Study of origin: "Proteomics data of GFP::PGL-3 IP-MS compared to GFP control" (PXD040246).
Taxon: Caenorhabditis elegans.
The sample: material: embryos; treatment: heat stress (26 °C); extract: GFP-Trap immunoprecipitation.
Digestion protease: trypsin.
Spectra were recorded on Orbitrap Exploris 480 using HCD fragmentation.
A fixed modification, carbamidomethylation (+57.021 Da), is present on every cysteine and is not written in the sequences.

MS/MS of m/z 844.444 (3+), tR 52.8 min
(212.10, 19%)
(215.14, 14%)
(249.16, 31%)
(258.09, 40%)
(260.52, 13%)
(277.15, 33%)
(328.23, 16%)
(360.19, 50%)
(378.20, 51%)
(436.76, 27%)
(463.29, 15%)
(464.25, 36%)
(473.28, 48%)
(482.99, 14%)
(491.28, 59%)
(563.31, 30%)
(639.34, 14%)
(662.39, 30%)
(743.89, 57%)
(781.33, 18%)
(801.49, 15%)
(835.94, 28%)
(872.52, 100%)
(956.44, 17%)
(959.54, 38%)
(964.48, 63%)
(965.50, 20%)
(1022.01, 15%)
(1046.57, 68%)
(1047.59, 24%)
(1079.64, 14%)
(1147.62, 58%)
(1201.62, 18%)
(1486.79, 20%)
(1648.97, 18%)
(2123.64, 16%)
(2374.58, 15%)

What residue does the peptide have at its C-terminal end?
R, arginine.

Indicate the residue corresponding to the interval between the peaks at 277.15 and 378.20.
The two peaks differ by 101.05; this matches threonine (T), residue mass 101.05.

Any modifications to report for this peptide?
No, none.

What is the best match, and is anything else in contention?
IYTILPCPSPNQTSSPLVVSTTR
ID confidence: 99%

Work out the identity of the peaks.
872.52  y8
1046.57  y10
964.48  y18 2+
491.28  b4
1147.62  y11
743.89  y14 2+
378.20  b3
360.19  b3-H2O
473.28  b4-H2O
258.09  int(PC)
959.54  y9
464.25  y4
277.15  b2
249.16  a2
563.31  y5
662.39  y6
835.94  y16 2+
436.76  y8 2+
1486.79  y14
212.10  int(PN)
463.29  a4

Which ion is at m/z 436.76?
At m/z 436.76: y8 2+, corresponding to the last 8 residues (PLVVSTTR), charge 2+.

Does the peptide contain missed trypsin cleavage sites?
None present.